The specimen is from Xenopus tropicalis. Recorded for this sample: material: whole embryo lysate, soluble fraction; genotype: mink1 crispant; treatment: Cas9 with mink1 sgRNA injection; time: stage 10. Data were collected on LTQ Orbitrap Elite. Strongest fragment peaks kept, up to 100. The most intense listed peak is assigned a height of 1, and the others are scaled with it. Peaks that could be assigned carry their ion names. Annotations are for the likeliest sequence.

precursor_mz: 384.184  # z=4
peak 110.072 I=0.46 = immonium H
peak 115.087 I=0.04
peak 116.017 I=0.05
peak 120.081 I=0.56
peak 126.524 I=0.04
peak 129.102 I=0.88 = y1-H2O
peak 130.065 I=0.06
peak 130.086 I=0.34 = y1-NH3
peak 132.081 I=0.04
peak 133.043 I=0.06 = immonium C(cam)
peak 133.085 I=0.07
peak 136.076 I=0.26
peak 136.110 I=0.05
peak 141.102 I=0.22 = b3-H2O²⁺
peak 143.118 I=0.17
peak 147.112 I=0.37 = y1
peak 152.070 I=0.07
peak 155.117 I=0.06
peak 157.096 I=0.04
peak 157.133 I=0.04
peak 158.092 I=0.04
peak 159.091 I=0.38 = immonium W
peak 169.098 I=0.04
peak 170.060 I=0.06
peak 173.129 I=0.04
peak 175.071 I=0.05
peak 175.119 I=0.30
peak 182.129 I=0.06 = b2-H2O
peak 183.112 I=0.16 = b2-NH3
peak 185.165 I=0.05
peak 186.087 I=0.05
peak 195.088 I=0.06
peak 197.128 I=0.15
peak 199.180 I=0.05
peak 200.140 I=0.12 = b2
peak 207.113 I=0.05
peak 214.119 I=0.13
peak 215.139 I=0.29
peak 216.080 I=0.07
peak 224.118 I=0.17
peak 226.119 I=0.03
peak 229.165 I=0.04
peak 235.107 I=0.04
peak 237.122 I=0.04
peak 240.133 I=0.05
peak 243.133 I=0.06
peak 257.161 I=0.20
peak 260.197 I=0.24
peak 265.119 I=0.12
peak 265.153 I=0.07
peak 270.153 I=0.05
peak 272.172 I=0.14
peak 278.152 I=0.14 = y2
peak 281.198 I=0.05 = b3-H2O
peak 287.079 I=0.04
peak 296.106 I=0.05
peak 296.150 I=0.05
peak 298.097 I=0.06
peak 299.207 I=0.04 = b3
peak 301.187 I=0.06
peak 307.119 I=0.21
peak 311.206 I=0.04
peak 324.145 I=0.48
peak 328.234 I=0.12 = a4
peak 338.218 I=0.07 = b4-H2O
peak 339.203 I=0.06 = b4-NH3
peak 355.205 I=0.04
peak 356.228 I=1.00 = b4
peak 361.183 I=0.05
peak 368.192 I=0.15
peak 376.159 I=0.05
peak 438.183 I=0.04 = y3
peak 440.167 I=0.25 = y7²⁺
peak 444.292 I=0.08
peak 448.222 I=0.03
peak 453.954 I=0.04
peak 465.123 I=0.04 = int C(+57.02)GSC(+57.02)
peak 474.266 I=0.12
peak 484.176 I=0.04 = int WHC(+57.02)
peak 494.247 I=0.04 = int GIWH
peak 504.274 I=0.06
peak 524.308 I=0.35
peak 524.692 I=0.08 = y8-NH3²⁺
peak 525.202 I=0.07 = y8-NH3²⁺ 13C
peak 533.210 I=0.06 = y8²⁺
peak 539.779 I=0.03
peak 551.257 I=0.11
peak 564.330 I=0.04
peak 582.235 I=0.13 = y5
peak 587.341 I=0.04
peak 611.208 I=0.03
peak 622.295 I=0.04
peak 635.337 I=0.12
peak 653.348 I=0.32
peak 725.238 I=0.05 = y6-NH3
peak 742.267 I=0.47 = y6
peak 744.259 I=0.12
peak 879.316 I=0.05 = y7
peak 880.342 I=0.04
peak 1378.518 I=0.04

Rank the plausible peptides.
- KAVGIWHC(+57.02)GSC(+57.02)MK (prob. 0.99)

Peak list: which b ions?
b2, b3 and b4.

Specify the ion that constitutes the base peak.
The ion at m/z 356.228 is b4, corresponding to the first 4 residues (KAVG), charge 1+.

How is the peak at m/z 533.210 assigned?
mz=533.210; ion=y8²⁺; description=the last 8 residues (WHCGSCMK), charge 2+